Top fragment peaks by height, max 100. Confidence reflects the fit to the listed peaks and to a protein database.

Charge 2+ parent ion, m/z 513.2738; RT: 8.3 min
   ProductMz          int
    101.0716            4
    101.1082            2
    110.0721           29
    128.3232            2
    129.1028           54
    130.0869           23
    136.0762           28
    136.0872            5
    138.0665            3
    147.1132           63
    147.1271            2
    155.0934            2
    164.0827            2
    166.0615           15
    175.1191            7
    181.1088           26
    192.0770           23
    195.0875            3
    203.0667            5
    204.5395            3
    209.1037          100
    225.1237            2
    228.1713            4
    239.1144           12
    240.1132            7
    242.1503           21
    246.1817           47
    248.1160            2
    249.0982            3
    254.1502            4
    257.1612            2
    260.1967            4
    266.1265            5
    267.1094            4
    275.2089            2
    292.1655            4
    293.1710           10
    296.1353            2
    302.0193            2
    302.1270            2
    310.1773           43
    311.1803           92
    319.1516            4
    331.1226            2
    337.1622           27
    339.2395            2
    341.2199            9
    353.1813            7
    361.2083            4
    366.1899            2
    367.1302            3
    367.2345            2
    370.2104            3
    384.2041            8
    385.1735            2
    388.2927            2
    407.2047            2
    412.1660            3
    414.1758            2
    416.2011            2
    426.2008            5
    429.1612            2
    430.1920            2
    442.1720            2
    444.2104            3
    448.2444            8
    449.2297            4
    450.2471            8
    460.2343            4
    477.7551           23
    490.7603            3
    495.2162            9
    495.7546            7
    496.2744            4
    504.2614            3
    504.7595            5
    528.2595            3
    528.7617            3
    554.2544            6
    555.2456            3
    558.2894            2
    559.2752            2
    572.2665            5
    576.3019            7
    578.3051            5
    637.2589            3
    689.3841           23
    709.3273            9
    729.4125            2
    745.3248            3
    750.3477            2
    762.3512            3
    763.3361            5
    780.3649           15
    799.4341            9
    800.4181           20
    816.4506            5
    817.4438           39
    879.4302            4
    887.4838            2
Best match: AHQLQSDVK [0.99]
Monoisotopic mass: 1024.5302 Da | Backbone bonds with an ion: 8 of 8 | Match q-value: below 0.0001 | Protein match: Nebulin-related-anchoring protein (NRAP, Q86VF7) | Position in protein: 1646-1654 | Residues the ladder does not order: none
Peaks accounted for: 101.0716 immonium Q; 101.1082 immonium K; 110.0721 immonium H; 129.1028 y1-H2O; 130.0869 y1-NH3; 147.1132 y1; 181.1088 a2; 203.0667 int. SD; 209.1037 b2; 228.1713 y2-H2O; 242.1503 int. QL; 246.1817 y2; 266.1265 int. HQ; 319.1516 b3-H2O; 331.1226 int. QSD; 337.1622 b3; 361.2083 y3; 370.2104 int. QLQ; 430.1920 int. QSDV; 444.2104 int. LQSD; 448.2444 y4; 450.2471 b4; 477.7551 y8++; 504.7595 precursor-NH3++; 558.2894 y5-H2O; 559.2752 y5-NH3; 576.3019 y5; 578.3051 b5; 689.3841 y6; 762.3512 b7-H2O; 763.3361 b7-NH3; 780.3649 b7; 799.4341 y7-H2O; 800.4181 y7-NH3; 817.4438 y7; 879.4302 b8

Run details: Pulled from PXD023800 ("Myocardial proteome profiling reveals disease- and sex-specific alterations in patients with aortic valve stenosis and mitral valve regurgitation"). Taxonomy: Homo sapiens. Recorded for this sample: run type: pooled QC; method: Q Exactive HF-X, label-free data-dependent acquisition, unfractionated. The digest was prepared with trypsin. Spectra were acquired by HCD fragmentation.